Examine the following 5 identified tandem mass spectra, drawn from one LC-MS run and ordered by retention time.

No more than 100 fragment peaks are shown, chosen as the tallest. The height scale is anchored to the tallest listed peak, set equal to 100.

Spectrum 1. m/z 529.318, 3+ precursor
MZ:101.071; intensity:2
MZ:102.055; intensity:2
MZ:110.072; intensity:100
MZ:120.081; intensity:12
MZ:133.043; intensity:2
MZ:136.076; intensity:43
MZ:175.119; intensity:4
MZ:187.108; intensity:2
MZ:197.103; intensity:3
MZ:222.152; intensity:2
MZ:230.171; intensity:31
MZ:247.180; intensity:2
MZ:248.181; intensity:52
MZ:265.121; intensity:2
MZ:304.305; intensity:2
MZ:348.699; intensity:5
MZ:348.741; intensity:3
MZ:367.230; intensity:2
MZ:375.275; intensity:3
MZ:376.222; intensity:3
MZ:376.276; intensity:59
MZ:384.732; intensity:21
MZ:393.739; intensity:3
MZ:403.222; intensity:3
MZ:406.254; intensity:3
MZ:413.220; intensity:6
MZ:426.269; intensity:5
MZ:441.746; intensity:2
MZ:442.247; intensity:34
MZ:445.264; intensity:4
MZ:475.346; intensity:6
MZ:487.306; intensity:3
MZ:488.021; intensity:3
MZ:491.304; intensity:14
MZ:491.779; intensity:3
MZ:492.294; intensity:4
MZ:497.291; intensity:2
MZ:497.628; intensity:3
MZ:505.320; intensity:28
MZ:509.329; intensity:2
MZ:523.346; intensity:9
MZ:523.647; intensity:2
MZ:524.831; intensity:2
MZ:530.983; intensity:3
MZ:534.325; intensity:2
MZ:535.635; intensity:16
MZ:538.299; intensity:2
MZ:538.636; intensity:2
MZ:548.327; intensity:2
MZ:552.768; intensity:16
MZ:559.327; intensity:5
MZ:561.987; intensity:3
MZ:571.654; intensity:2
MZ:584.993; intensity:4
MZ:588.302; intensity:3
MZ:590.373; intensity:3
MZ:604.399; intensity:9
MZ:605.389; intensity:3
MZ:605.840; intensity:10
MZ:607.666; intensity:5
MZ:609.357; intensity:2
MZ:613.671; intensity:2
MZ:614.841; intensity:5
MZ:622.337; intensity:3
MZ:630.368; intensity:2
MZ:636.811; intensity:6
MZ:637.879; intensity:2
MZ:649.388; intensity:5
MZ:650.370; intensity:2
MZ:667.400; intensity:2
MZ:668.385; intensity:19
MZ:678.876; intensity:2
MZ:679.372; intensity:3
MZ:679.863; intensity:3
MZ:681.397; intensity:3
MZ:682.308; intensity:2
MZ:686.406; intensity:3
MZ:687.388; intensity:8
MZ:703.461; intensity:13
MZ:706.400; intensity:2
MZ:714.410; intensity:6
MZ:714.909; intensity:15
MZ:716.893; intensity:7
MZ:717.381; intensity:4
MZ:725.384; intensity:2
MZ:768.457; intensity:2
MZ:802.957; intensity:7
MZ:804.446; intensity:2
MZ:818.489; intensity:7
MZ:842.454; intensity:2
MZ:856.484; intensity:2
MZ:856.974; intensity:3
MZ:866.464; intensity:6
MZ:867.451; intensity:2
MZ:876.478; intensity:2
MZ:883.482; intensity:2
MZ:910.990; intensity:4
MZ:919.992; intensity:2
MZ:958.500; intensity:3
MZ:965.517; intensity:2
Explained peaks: 222.152 (b2²⁺), 230.171 (whole tag), 376.222 (b5-NH3²⁺), 376.276 (y1), 384.732 (b5²⁺), 426.269 (b2-NH3), 442.247 (b6²⁺), 491.304 (y2), 491.779 (b7²⁺), 523.647 (p-NH3³⁺), 548.327 (b8²⁺), 605.840 (b9²⁺), 650.370 (y9²⁺), 703.461 (y4), 768.457 (b5), 818.489 (y5), 866.464 (b6-NH3), 883.482 (b6), 965.517 (b7-NH3)
Peptide candidates: {"(tmt)-GRPLDDVIDK(tmt)": "99%"}
From protein: Ecm29 proteasome adaptor and scaffold (Ecpas, A0A8I6A123); Measured neutral mass: 1584.932 Da; Order taken from the database: P3-D5

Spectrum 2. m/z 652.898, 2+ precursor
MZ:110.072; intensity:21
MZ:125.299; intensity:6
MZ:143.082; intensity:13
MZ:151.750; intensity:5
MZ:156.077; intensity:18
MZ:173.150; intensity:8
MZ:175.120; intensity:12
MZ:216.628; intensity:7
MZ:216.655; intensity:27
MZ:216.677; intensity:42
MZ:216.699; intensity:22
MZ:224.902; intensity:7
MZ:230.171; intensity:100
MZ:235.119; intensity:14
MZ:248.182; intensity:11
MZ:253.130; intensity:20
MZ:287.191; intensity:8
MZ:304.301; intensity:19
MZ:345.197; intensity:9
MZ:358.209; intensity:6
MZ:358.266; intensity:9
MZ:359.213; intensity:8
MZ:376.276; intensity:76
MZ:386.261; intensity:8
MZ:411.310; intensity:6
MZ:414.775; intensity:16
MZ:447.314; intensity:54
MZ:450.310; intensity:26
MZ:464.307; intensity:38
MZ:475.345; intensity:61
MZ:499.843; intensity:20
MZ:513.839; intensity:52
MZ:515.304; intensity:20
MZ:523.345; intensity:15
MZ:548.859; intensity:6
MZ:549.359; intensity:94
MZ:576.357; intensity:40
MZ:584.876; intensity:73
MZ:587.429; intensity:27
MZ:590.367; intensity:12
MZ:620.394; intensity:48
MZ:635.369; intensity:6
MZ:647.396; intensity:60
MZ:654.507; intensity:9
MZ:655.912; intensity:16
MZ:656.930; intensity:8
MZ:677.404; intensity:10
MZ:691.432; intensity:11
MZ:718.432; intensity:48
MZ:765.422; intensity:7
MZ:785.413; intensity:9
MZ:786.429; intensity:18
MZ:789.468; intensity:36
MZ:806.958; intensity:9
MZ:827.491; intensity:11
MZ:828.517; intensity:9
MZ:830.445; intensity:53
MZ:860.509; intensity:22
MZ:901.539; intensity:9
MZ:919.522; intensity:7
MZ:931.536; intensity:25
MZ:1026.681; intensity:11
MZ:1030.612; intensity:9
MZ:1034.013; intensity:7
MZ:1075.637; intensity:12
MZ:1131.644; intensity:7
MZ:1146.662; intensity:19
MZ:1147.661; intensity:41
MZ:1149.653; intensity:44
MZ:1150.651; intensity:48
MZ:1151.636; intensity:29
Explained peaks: 230.171 (whole tag), 287.191 (b1), 358.266 (a2), 376.276 (y1), 386.261 (b2), 475.345 (y2), 515.304 (b3), 590.367 (y3), 677.404 (y4), 830.445 (b6), 919.522 (y6)
Peptide candidates: {"(tmt)-GVELSDVK(tmt)": "99%"}
From protein: Complement component C9 (C9, Q62930); Measured neutral mass: 1303.781 Da; Order taken from the database: none
Likely co-fragmented peptide: (tmt)-K(tmt)PGSVVAAAAAEAK(tmt), 3+, precursor 653.07. Ions: 447.314 (y2), 576.357 (y3), 647.396 (y4), 718.432 (y5), 789.468 (y6), 860.509 (y7), 931.536 (y8), 1030.612 (y9)

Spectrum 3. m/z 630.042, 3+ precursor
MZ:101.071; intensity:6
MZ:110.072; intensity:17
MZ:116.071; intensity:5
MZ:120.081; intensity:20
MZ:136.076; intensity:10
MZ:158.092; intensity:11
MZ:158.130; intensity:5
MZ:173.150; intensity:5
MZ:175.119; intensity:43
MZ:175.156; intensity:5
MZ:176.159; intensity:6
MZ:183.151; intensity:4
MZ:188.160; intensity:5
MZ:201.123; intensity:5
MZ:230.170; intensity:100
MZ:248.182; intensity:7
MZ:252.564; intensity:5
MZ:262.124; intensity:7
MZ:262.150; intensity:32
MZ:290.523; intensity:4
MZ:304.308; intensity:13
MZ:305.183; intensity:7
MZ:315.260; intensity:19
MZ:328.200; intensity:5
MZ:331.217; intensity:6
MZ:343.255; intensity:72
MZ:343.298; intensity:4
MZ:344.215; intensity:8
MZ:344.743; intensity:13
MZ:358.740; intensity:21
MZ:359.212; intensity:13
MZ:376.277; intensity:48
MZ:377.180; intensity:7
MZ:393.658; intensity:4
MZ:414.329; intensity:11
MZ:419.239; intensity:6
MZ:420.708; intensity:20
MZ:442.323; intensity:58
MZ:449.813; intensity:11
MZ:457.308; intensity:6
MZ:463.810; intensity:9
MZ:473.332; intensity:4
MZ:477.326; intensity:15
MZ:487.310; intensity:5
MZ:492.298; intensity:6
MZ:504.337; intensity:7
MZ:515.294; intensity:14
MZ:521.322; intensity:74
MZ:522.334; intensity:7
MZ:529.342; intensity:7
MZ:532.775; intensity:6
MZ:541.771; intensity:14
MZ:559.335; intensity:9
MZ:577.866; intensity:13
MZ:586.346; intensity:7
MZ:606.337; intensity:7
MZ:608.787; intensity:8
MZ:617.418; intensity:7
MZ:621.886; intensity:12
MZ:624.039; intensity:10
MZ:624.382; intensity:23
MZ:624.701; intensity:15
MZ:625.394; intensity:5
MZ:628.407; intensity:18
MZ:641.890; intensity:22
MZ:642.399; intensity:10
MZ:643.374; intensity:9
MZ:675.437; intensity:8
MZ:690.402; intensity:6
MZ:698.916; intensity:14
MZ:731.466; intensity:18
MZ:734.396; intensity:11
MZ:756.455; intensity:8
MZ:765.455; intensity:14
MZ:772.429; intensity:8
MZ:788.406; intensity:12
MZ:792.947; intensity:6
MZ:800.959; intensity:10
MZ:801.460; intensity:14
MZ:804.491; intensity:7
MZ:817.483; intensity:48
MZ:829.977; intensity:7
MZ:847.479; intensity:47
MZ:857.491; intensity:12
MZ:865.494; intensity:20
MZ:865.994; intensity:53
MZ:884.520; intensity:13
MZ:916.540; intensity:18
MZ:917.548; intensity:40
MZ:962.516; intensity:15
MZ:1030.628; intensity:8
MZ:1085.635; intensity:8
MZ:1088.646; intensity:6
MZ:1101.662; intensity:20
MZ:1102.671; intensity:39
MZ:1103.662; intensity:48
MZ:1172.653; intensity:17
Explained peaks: 101.071 (imm(Q)), 120.081 (imm(F)), 158.092 (y1-NH3), 175.119 (y1), 230.170 (whole tag), 328.200 (y3-NH3), 331.217 (a1), 358.740 (b2²⁺), 359.212 (b1), 463.810 (b4²⁺), 492.298 (y4), 521.322 (b5²⁺), 577.866 (b6²⁺), 606.337 (y5), 624.039 (p-H2O³⁺), 641.890 (b7²⁺), 690.402 (b8-NH3²⁺), 698.916 (b8²⁺), 734.396 (y6), 756.455 (y11-H2O²⁺), 765.455 (y11²⁺), 800.959 (b10²⁺), 801.460 (b10²⁺+i), 847.479 (y7), 962.516 (y8), 1172.653 (y10)
Peptide candidates: {"(tmt)-EK(tmt)PIDLQNFGLR": "99%"}
Measured neutral mass: 1887.104 Da; Order taken from the database: P3-I4, F9-G10

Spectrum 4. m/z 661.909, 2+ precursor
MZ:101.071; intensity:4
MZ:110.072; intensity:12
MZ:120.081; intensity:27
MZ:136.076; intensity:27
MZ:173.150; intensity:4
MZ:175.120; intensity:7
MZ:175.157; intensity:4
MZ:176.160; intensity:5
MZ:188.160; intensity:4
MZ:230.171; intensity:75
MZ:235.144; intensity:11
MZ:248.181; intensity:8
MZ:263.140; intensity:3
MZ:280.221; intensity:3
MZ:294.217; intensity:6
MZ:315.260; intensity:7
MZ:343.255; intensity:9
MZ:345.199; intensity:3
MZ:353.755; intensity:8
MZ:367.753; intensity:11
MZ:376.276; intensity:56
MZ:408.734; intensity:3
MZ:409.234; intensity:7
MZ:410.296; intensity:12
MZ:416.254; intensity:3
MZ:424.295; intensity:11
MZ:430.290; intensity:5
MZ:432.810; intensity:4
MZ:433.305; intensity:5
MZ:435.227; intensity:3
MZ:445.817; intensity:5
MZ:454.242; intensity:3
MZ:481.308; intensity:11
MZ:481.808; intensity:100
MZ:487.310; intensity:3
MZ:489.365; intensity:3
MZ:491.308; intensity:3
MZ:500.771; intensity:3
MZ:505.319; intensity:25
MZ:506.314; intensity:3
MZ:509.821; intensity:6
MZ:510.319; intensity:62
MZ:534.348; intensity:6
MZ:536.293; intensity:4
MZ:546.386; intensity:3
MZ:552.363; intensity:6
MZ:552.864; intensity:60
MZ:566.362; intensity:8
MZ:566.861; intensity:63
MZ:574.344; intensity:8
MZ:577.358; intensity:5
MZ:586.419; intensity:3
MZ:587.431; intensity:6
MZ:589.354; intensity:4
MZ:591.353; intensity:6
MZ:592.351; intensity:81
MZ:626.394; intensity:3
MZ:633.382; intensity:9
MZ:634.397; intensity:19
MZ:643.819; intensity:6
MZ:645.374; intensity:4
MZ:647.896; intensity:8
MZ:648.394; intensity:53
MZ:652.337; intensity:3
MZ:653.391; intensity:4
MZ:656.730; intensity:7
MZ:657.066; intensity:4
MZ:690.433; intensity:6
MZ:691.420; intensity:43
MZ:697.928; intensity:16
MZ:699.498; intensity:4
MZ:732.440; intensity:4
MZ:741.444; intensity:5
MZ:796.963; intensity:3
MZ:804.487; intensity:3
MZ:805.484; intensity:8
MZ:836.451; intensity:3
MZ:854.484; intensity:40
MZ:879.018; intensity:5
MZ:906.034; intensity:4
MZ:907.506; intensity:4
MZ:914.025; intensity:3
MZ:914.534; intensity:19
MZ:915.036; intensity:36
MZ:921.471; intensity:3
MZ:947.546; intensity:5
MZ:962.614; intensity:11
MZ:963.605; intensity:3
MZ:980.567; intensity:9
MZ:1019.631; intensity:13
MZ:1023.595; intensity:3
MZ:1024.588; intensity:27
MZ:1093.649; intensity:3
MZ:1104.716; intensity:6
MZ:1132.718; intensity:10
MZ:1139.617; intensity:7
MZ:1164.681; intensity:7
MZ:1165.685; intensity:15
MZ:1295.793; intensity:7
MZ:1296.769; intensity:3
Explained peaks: 101.071 (imm(Q)), 120.081 (imm(F)), 230.171 (whole tag), 315.260 (a1), 343.255 (b1), 376.276 (y1), 430.290 (b2), 487.310 (y2-H2O), 505.319 (y2), 577.358 (b3), 633.382 (y3), 653.391 (p-NH3²⁺), 690.433 (b4), 947.546 (b6), 980.567 (y6)
Peptide candidates: {"(tmt)-ISFLQEK(tmt)": "85%", "(tmt)-ISFIQEK(tmt)": "5%"}
The sequence fits with Ile and with Leu.
Measured neutral mass: 1321.803 Da; Order taken from the database: none
Likely co-fragmented peptide: (tmt)-K(tmt)FLDGIYVSEK(tmt), 3+, precursor 662.74. Ions: 592.351 (y3), 691.420 (y4), 854.484 (y5), 962.614 (b4), 1019.631 (b5), 1024.588 (y7), 1132.718 (b6), 1139.617 (y8), 1295.793 (b7)

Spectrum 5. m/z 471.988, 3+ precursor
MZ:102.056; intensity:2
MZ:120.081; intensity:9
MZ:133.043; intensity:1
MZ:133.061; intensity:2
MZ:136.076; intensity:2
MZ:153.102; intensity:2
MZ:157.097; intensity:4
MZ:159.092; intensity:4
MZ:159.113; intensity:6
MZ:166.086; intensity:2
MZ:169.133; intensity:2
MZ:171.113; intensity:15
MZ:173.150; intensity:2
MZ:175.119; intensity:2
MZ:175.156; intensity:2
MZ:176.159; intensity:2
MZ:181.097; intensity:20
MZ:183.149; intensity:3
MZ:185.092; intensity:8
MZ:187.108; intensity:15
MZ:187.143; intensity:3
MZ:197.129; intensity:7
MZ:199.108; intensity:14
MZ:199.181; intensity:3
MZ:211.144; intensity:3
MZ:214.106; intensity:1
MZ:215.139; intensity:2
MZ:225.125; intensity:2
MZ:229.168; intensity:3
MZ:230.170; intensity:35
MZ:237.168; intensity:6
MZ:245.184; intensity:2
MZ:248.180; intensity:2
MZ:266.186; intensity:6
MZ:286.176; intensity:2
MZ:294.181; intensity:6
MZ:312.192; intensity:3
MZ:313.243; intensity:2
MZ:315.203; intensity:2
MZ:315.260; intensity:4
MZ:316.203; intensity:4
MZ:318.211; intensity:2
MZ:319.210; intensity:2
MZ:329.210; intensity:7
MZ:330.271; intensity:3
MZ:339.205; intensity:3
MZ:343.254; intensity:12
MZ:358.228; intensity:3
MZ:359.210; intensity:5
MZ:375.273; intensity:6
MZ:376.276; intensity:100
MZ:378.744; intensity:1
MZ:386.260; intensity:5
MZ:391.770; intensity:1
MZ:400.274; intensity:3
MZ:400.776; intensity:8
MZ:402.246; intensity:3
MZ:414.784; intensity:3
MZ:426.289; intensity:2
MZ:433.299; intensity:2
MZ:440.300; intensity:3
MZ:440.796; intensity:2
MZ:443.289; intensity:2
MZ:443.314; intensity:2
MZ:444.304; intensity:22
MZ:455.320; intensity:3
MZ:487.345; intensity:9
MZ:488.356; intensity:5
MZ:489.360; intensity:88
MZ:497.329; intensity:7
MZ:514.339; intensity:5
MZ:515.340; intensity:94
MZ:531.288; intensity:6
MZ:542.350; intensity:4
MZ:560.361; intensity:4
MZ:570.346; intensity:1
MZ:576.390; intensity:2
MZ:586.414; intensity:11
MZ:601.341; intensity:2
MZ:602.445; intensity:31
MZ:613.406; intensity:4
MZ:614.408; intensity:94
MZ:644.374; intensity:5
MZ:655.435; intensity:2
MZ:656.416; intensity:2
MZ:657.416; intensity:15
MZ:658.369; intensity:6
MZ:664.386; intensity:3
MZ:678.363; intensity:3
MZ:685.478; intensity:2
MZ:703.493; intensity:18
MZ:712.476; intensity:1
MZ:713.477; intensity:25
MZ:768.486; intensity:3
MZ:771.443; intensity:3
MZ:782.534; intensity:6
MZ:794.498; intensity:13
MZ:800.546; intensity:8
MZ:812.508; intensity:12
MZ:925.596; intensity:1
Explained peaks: 169.133 (int VP-CO), 171.113 (int AV), 181.097 (int PT-H2O), 187.143 (int TL-CO), 197.129 (int VP), 199.108 (int PT), 215.139 (int TL), 230.170 (whole tag), 245.184 (y2²⁺), 294.181 (int PTL-H2O), 312.192 (int PTL), 315.260 (a1), 343.254 (b1), 376.276 (y1), 391.770 (y5-H2O²⁺), 400.776 (y5²⁺), 426.289 (b2-H2O), 444.304 (b2), 487.345 (a3), 489.360 (y2), 497.329 (b3-H2O), 515.340 (b3), 586.414 (a4), 602.445 (y3), 614.408 (b4), 685.478 (y4-H2O), 703.493 (y4), 782.534 (y5-H2O), 794.498 (b6-H2O), 800.546 (y5), 812.508 (b6), 925.596 (b7)
Peptide candidates: {"(tmt)-ITAVPTLLK(tmt)": "99%"}
From protein: Thioredoxin domain-containing protein 17 (Txndc17, B0K010); Measured neutral mass: 1412.942 Da; Order taken from the database: none

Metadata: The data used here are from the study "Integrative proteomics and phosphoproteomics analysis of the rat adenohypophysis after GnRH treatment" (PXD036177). Source species: Rattus norvegicus. The study asks how gonadotropin-releasing hormone (GnRH) stimulation changes protein abundance and protein phosphorylation in the rat adenohypophysis, in relation to FSH synthesis and secretion. Male rats received a GnRH analog (gonadorelin) or served as negative controls, three pooled replicates per group. Samples were TMT-labelled, combined, fractionated by high-pH HPLC and analysed for the proteome and an IMAC-enriched phosphoproteome. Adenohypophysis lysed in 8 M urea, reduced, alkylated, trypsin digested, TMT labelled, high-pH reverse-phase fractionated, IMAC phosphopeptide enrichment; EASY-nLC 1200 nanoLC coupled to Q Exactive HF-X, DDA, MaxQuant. Sample conditions: material: adenohypophysis; multiplexed conditions: negative control and GnRH (gonadorelin) treated. Proteins were proteolysed with trypsin. Ions fragmented via HCD.